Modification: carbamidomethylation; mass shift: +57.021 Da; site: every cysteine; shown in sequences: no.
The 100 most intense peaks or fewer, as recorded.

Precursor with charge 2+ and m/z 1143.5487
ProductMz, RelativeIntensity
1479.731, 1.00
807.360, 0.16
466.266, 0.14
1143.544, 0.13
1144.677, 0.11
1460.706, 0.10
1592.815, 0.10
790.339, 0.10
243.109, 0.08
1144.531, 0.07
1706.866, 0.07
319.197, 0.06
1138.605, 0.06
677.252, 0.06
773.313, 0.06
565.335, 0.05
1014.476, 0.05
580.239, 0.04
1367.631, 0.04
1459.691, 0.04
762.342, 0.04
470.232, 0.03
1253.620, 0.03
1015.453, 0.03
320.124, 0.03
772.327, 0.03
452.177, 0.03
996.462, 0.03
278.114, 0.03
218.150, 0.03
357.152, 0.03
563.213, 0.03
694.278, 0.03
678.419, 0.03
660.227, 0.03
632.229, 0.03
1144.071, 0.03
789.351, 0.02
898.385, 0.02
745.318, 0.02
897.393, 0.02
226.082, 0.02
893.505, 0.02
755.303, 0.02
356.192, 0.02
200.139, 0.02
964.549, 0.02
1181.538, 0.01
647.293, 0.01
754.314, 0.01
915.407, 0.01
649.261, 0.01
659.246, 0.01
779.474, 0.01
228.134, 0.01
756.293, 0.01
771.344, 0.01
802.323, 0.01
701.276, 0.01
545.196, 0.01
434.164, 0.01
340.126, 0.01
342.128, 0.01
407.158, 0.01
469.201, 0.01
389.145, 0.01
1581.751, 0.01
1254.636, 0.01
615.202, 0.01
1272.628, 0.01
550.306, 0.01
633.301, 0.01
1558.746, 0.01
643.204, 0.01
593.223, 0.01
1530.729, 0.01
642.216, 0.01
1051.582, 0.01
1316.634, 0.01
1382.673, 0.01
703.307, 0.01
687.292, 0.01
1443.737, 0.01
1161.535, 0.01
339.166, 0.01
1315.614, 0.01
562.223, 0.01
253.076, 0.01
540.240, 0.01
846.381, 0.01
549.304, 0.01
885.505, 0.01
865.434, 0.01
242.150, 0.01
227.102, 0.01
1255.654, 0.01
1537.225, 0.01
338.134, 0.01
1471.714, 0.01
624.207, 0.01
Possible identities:
1) SSYNQNLPEDSSANTLVFTAK: 0.99
Modified residues: none; Formula: C98H152N26O37; Precursor error: +0.7 ppm; Share of listed intensity explained: 68%; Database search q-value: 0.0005; Measured neutral mass: 2285.083 Da
Assigned peaks: 200.14 y2-H2O, 218.15 y2, 227.10 PE internal, 228.13 NL internal, 243.11 NQ internal, 278.11 YN internal, 319.20 y3, 320.12 b3-H2O, 338.13 b3, 342.13 PED internal, 356.19 QNL internal, 357.15 NQN internal, 434.16 b4-H2O, 452.18 b4, 466.27 y4, 470.23 NQNL internal, 562.22 b5-H2O, 563.21 b5-NH3, 565.34 y5, 580.24 b5, 677.25 b6-NH3, 678.42 y6, 694.28 b6, 779.47 y7, 789.35 b7-H2O, 790.34 b7-NH3, 807.36 b7, 893.51 y8, 964.55 y9, 1015.45 b9-H2O, 1051.58 y10, 1138.61 y11, 1143.54 parent^2, 1382.67 y13, 1479.73 y14, 1592.82 y15, 1706.87 y16

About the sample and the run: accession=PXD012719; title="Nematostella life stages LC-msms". Sample organism: Nematostella vectensis. Digestion protease: trypsin. Acquired on Q Exactive. The software merged each recognised isotope cluster into one peak at charge 1.